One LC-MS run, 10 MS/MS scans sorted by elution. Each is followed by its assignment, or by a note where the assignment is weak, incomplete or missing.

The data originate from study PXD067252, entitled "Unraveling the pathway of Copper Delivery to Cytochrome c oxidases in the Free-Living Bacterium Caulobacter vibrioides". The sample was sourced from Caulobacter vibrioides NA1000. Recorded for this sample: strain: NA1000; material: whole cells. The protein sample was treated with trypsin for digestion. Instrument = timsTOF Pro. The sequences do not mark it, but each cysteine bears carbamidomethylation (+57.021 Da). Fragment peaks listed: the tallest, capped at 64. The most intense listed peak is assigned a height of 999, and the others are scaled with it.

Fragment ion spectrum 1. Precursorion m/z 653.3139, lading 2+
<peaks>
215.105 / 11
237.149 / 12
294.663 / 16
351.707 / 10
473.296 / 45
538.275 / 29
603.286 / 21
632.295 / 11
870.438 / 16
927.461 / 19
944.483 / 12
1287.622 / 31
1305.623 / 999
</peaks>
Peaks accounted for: 473.296 y4, 538.275 y10²⁺, 870.438 y8-NH3, 927.461 y9-NH3, 944.483 y9, 1305.623 parent
Best match: TEMGGELDAARR
Estimated probability: 90%
Alternatives: none
PTMs: none; Monoisotopic mass: 1304.6143 Da; Protein's organism: Caulobacter vibrioides; Measured neutral mass: 1304.613 Da

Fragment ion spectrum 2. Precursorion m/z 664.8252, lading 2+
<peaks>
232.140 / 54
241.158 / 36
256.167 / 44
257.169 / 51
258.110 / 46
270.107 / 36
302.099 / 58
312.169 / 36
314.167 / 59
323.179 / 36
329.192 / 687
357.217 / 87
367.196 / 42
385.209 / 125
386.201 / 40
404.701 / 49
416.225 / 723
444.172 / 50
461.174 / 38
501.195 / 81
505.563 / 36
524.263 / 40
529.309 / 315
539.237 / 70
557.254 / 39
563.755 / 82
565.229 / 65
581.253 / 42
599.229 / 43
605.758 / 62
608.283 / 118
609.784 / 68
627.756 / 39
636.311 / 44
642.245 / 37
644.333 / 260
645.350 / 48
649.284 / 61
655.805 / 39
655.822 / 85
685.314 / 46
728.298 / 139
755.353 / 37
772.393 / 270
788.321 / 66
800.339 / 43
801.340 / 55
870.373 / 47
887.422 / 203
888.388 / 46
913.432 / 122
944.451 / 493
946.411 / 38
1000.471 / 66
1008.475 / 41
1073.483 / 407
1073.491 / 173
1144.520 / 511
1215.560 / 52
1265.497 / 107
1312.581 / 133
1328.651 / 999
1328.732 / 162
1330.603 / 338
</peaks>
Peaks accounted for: 232.140 y2, 256.167 b3, 258.110 int(AEG), 302.099 int(EGD), 312.169 y3-NH3, 329.192 y3, 367.196 b4-H2O, 385.209 b4, 416.225 y4, 529.309 y5, 557.254 b6, 563.755 y11-H2O²⁺, 608.283 y12²⁺, 644.333 y6, 655.822 parent-H2O²⁺, 685.314 b7, 772.393 y7, 800.339 b8, 887.422 y8, 913.432 b9, 944.451 y9, 1073.483 y10, 1144.520 y11, 1215.560 y12, 1328.651 parent
Best match: LAAEGDQDLSPGR
Estimated probability: 99%
Alternatives: none
PTMs: none; Monoisotopic mass: 1327.6368 Da; Protein's organism: Caulobacter vibrioides; Measured neutral mass: 1327.636 Da

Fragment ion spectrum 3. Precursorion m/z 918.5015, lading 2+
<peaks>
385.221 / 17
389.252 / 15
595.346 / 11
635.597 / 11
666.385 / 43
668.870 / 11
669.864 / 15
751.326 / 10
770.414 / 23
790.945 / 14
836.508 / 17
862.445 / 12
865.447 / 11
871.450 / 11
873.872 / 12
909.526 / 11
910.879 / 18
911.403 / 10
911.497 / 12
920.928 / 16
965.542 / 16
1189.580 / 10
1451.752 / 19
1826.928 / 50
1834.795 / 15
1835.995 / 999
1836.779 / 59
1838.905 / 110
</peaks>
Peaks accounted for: 385.221 b4, 595.346 b6, 666.385 b7, 668.870 y12-H2O²⁺, 770.414 y6, 836.508 b9, 871.450 y7, 965.542 b10, 1835.995 parent
Best match: AANKPIAGLETPEQQIR
Estimated probability: 90%
Alternatives: none
PTMs: none; Monoisotopic mass: 1834.9901 Da; Protein's organism: Caulobacter vibrioides; Measured neutral mass: 1834.988 Da

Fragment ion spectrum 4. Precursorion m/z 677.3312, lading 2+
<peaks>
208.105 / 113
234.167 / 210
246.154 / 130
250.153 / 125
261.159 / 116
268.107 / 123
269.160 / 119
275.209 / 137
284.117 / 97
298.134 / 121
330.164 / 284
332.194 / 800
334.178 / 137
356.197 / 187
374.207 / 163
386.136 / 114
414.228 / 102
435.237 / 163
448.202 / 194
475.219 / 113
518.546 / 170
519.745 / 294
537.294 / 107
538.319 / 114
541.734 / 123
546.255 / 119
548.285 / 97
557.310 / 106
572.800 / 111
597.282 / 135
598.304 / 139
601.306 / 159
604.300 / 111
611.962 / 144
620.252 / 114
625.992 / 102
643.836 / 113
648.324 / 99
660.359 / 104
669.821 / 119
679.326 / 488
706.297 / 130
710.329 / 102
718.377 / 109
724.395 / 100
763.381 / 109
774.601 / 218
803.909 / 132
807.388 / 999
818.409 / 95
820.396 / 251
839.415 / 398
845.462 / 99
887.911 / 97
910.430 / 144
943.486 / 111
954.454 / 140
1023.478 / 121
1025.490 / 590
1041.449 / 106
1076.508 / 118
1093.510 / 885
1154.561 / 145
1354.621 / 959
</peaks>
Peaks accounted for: 261.159 b2, 332.194 b3, 448.202 y4, 475.219 int(PYVD), 546.255 int(PYVDA), 710.329 y6, 807.388 b7, 1093.510 y10
Best match: FLASQPYVDADK
Estimated probability: 90%
Alternatives: none
PTMs: none; Monoisotopic mass: 1352.6612 Da; Protein's organism: Caulobacter vibrioides; Measured neutral mass: 1352.648 Da

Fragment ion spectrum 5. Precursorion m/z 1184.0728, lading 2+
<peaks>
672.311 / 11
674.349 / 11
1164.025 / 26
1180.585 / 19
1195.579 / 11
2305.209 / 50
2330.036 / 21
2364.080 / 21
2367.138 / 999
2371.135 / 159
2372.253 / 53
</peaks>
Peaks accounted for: 2367.138 parent
Best match: YSHPGGTVEIVAGVPDDAPGSWR
Estimated probability: 60%
Alternatives: none
Measured neutral mass: 2366.131 Da

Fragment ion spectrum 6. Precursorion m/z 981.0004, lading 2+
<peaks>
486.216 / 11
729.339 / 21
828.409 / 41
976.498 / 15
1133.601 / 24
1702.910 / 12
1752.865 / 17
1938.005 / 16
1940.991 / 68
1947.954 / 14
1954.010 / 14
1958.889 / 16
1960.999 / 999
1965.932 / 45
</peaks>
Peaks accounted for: 486.216 b4, 729.339 b6, 828.409 b7, 1133.601 y11, 1702.910 y16, 1960.999 parent
Best match: EENLKDVPVAVSAFSAER
Estimated probability: 60%
Alternatives: none
Measured neutral mass: 1959.986 Da

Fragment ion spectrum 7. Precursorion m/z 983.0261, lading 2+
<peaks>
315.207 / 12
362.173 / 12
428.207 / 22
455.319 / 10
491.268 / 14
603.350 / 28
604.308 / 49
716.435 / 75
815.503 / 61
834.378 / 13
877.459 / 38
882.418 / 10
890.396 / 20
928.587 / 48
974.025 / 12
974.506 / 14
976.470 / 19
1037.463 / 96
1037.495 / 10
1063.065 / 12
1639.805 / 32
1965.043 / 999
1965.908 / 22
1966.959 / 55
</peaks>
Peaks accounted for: 362.173 int(DFV), 604.308 y6, 716.435 b6, 815.503 b7, 890.396 y9, 928.587 b8, 974.025 parent-H2O²⁺, 974.506 parent-NH3²⁺, 1037.463 y10, 1639.805 y15, 1965.043 parent
Best match: LVLKDFVIFGNDSEAAAR
Estimated probability: 90%
Alternatives: none
PTMs: none; Monoisotopic mass: 1964.0367 Da; Protein's organism: Caulobacter vibrioides; Measured neutral mass: 1964.038 Da

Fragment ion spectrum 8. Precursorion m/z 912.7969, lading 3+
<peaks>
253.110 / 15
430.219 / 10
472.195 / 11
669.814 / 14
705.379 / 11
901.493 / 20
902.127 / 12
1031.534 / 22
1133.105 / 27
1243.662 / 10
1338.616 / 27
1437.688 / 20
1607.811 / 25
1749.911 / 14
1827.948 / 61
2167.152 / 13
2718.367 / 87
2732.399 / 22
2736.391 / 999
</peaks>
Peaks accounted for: 472.195 b4, 669.814 b12²⁺, 705.379 y7, 901.493 y9, 1133.105 y22²⁺, 1338.616 b12, 1437.688 b13, 1607.811 b15, 2736.391 parent
Best match: NHGYVFEVPSAHVGLVEPVALTGMGR
Estimated probability: 60%
Alternatives: none
Measured neutral mass: 2735.369 Da

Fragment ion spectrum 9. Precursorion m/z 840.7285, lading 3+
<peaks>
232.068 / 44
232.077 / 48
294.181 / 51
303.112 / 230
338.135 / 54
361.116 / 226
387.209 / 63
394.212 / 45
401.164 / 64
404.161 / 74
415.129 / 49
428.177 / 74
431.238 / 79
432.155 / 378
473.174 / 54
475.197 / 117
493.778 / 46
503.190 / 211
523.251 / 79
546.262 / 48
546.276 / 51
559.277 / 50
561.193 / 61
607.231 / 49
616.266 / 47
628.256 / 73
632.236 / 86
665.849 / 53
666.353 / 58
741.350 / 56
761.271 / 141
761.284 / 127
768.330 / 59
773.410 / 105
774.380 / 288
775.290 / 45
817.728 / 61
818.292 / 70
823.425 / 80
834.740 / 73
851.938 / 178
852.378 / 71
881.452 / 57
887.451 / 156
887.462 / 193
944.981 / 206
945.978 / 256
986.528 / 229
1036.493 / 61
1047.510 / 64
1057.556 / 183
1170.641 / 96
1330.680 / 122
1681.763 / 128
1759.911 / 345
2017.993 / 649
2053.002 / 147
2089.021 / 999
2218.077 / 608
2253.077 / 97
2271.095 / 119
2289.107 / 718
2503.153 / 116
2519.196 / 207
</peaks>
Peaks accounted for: 232.077 b2, 294.181 y2, 303.112 b3, 361.116 int(CAE), 401.164 int(AEAE), 404.161 a4, 431.238 y3, 432.155 b4, 475.197 a5, 493.778 y8²⁺, 503.190 b5, 546.262 y4, 632.236 b6, 665.849 y11²⁺, 666.353 y11²⁺ isotope, 761.271 b7, 774.380 y6, 818.292 b8, 823.425 y14²⁺, 834.740 parent-H2O³⁺, 851.938 y15²⁺, 887.462 y7, 944.981 y17²⁺, 986.528 y8, 1036.493 y19-NH3²⁺, 1057.556 y9, 1170.641 y10, 1330.680 y11, 1759.911 y16, 2017.993 y18, 2089.021 y19, 2218.077 y20, 2271.095 y21-H2O, 2289.107 y21
Best match: ACAEAEEGGTTICLAVLDIDHFK
Estimated probability: 99%
Alternatives: none
PTMs: only the fixed ones; Monoisotopic mass: 2519.1672 Da; Protein's organism: Caulobacter vibrioides; Measured neutral mass: 2519.164 Da

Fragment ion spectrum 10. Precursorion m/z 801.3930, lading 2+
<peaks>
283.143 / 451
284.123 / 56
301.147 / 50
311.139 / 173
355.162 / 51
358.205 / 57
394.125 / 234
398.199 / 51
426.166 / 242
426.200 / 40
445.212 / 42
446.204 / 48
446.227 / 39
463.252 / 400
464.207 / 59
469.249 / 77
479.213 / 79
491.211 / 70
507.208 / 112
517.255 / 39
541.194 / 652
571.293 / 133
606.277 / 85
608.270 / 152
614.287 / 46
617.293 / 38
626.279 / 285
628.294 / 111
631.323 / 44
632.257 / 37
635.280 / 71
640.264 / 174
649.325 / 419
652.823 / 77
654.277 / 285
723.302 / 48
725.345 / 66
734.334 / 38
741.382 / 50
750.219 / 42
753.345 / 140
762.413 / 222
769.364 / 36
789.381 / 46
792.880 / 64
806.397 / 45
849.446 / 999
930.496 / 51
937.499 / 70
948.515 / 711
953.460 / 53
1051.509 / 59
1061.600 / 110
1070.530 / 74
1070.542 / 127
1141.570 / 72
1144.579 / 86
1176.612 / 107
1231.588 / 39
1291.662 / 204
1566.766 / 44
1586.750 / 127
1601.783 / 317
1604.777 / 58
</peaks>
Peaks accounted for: 283.143 a2, 311.139 b2, 358.205 y3-H2O, 394.125 int(YDD), 426.166 b3, 446.227 y4-NH3, 463.252 y4, 507.208 int(YDDI), 541.194 b4, 626.279 a5, 631.323 y5-H2O, 649.325 y5, 654.277 b5, 753.345 b6, 762.413 y6, 792.880 parent-NH3²⁺, 849.446 y7, 930.496 y8-H2O, 948.515 y8, 953.460 b8, 1061.600 y9, 1291.662 y11, 1601.783 parent
Best match: FYDDIVSLWSQTK
Estimated probability: 99%
Alternatives: none
PTMs: none; Monoisotopic mass: 1600.7773 Da; Protein's organism: Caulobacter vibrioides; Measured neutral mass: 1600.771 Da